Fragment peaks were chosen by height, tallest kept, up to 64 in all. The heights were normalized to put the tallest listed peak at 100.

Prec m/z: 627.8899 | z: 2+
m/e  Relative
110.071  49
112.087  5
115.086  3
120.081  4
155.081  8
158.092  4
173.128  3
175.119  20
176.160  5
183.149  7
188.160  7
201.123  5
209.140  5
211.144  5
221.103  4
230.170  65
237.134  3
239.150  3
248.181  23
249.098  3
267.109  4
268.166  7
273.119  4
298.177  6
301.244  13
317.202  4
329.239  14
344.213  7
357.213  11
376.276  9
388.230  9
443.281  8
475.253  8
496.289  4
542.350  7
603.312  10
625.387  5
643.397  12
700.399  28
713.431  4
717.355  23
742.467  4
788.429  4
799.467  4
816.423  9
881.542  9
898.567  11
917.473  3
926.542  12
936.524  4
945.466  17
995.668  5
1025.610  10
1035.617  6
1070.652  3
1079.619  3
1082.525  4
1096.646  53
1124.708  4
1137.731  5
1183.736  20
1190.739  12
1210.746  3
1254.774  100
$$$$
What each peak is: y4 = 357.213, y7 = 713.431, y9 = 926.542, b1 = 329.239, b2 = 443.281, b3 = 542.350, b4 = 643.397, b5 = 742.467, b6 = 898.567, y5-17 = 496.289, b4-18 = 625.387, b6-17 = 881.542, b8-17 = 1035.617, a1 = 301.244, precursor = 1254.774, imm R-17 = 112.087, tag ion = 230.170
Match: [+229.1629]-VNVTVRPGLA (firm)
Mods: a TMT 6/10/11-plex tag on the N-terminus
Elemental formula: C53[13C]4H100N15[15N]O15
Matched intensity: 39%
Bond coverage: 6 of 9
Precursor neutral mass: 1253.765 Da
Order not fixed by the main ion series: P7-A10

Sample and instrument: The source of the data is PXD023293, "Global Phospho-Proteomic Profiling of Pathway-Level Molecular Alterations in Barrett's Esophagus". Species: Homo sapiens. Proteolytic enzyme: trypsin. Analysis was carried out on Q Exactive HF-X. Processing: isotope clusters collapsed and converted to charge 1; other peaks left as measured.